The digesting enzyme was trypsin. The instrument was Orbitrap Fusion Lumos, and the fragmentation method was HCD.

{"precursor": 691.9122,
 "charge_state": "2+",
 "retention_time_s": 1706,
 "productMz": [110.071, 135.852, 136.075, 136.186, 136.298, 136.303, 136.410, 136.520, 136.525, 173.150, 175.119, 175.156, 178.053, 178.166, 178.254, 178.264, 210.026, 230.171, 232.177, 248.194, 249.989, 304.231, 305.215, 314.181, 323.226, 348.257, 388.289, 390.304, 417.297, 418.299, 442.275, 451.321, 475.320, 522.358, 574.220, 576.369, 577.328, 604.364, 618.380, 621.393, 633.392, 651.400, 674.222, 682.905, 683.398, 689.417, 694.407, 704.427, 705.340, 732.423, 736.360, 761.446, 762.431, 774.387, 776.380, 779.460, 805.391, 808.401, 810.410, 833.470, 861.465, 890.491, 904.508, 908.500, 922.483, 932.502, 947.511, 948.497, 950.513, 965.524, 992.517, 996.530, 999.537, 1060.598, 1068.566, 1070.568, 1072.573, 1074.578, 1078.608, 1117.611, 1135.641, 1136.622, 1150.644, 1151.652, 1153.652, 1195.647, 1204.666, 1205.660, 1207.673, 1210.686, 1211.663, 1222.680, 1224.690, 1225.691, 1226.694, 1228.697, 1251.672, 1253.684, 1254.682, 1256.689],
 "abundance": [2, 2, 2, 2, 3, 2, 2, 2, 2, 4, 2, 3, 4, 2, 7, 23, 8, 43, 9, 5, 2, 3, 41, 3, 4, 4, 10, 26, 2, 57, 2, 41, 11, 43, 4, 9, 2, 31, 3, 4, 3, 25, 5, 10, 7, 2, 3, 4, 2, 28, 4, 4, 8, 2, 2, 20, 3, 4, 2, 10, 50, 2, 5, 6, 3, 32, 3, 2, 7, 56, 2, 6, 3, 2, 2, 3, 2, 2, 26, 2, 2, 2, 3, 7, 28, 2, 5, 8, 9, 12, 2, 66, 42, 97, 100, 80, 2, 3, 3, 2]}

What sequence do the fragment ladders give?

The precursor at m/z 691.9122, charge 2+, has a neutral mass of 1381.810 Da.

y series, reading in from the C-terminus, initial value water plus a proton (19.018):
y1 451.321: +432.303 = K(+304.21)
y2 522.358: +71.037 = A
y3 651.400: +129.042 = E
y4 779.460: +128.060 = Q
y5 908.500: +129.040 = E
y6 965.524: +57.024 = G
MH+ minus the last y ion: 417.29 = L/I with the terminal +304.21

b series, N-terminal residue first, counted from a proton (1.007):
b1 418.299: +417.292 = L/I with the terminal +304.21
b2 475.320: +57.021 = G
b3 604.364: +129.044 = E
b4 732.423: +128.059 = Q
b5 861.465: +129.042 = E
b6 932.502: +71.037 = A
Remainder from the last b ion to MH+ minus water: 432.30 = K(+304.21)

So the match is (tmtpro)-LGEQEAK(tmtpro), and its mass works out to 1381.806 Da. The ladders do not distinguish L from I.

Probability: 99%
Peak identities:
mz,ion
305.215,cleaved tag
390.304,a1
418.299,b1
451.321,y1
475.320,b2
522.358,y2
576.369,a3
604.364,b3
633.392,y3-H2O
651.400,y3
682.905,parent-H2O++
683.398,parent-NH3++
704.427,a4
732.423,b4
761.446,y4-H2O
762.431,y4-NH3
779.460,y4
833.470,a5
861.465,b5
890.491,y5-H2O
904.508,a6
908.500,y5
932.502,b6
947.511,y6-H2O
948.497,y6-NH3
965.524,y6